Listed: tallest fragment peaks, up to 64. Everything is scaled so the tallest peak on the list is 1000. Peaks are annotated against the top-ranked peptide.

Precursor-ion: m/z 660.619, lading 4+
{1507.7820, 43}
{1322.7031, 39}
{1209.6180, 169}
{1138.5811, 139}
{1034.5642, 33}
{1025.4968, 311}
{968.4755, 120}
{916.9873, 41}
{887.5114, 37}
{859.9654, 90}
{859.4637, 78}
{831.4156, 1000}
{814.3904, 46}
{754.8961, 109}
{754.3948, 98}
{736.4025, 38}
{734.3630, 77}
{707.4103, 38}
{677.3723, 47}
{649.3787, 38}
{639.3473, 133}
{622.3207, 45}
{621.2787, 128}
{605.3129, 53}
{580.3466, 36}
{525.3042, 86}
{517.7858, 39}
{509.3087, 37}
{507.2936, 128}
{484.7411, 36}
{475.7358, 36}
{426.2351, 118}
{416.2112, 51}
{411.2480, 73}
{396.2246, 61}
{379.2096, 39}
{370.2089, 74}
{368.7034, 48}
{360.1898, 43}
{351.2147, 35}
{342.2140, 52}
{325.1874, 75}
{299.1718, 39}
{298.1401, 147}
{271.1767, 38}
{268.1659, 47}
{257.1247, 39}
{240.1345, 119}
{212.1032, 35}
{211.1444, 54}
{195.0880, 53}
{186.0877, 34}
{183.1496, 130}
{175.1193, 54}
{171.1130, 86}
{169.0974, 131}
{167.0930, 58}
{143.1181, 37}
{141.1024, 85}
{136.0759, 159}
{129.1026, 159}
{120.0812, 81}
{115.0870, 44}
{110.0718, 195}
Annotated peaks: 175.1193 (y1 +R) | 621.2787 (y6) | 734.3630 (y7 +L) | 831.4156 (y8 +P) | 416.2112 (y8++) | 968.4755 (y9 +H) | 484.7411 (y9++) | 1025.4968 (y10 +G) | 1138.5811 (y11 +L) | 1209.6180 (y12 +A) | 605.3129 (y12++) | 1322.7031 (y13 +I) | 1507.7820 (y16 +GGA) | 754.3948 (y16++) | 859.4637 (y18++ +PL) | 171.1130 (b2 +LG) | 814.3904 (y8-NH3) | 475.7358 (y9-H2O++) | 707.4103 (b15-NH3++) | 143.1181 (a2) | 141.1024 (internal PA-CO) | 167.0930 (internal GH-CO) | 169.0974 (internal PA) | 183.1496 (internal IP-CO) | 186.0877 (internal GGA) | 195.0880 (internal GH) | 211.1444 (internal IP) | 212.1032 (internal NP) | 268.1659 (internal GIP) | 298.1401 (internal PAE) | 299.1718 (internal LGGA) | 325.1874 (internal NPL) | 342.2140 (internal KVN) | 379.2096 (internal ALGH) | 396.2246 (internal PLGGA) | 426.2351 (internal PAEK) | 509.3087 (internal PLGGAI) | 525.3042 (internal PAEKV) | 639.3473 (internal PAEKVN) | 110.0718 (H immonium) | 754.8961 (y16++ isotope) | 859.9654 (y18++ isotope)
Proposed peptide: LGIPAEKVNPLGGAIALGHPLGC(+57.02)TGAR [probable, 90%]
Mods: carbamidomethylation on C23
Formula: C116H195N35O33S
Monoisotopic mass: 2638.4377 Da
Intensity explained: 76%
Measured neutral mass: 2638.447 Da
Residues whose order the peaks leave open: L1-G2, I3-N9, P10-L11, G12-A14, G22-A26

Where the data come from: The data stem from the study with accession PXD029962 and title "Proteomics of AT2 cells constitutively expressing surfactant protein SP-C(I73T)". Sample from Mus musculus. Proteomic comparison of isolated lung alveolar type 2 cells from postnatal day 21 mice. Mice carry the surfactant protein C I73T knock-in mutation, with or without AT2-specific Emc3 deletion, and are compared with controls. The aim is to see how Emc3 loss changes the proteome altered by the mutation. Experimental condition: strain: C57BL/6J; material: isolated lung alveolar type 2 cells; genotype: Sftpc I73T knock-in with Emc3 deletion in AT2 cells (I73T/CreERT;Emc3 flox/flox). Digestion of the proteins employed trypsin. Spectra were acquired by HCD fragmentation; the instrument was Q Exactive HF.